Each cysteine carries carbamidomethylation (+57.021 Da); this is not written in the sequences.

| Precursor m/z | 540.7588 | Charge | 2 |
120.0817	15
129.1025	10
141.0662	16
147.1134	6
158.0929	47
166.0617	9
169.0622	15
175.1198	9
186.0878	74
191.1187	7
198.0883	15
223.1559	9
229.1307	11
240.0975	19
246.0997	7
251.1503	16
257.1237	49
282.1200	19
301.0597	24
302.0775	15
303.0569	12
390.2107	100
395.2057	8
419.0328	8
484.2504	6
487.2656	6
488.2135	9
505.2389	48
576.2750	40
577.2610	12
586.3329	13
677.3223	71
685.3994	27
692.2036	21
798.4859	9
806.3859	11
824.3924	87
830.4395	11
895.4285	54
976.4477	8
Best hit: NAAFTAN(deam)GASR
Assignment confidence: 99%
Precursor error: +3.2 ppm
Backbone bonds with an ion: 7 of 10
Protein: PRC-barrel domain-containing protein (BruAb1_1649, Q57BL5)
Position in protein: 140-150
Taxon: Brucella abortus
Observed mass: 1079.503 Da
Residues whose order the peaks leave open: N1-A2, G8-S10
Fragment annotation: 120.0817 -> imm. F, 158.0929 -> a2, 169.0622 -> b2-NH3, 175.1198 -> y1, 186.0878 -> b2, 229.1307 -> a3, 240.0975 -> b3-NH3, 257.1237 -> b3, 390.2107 -> y4, 488.2135 -> b5-NH3, 505.2389 -> b5, 576.2750 -> b6, 677.3223 -> y7, 806.3859 -> y8-H2O, 824.3924 -> y8, 895.4285 -> y9

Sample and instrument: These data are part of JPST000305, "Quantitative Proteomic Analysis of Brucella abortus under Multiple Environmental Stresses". The sample was sourced from Brucella abortus. Sample details: strain: 104-M; material: cells. Proteins were subjected to digestion with trypsin. Instrument = Q Exactive.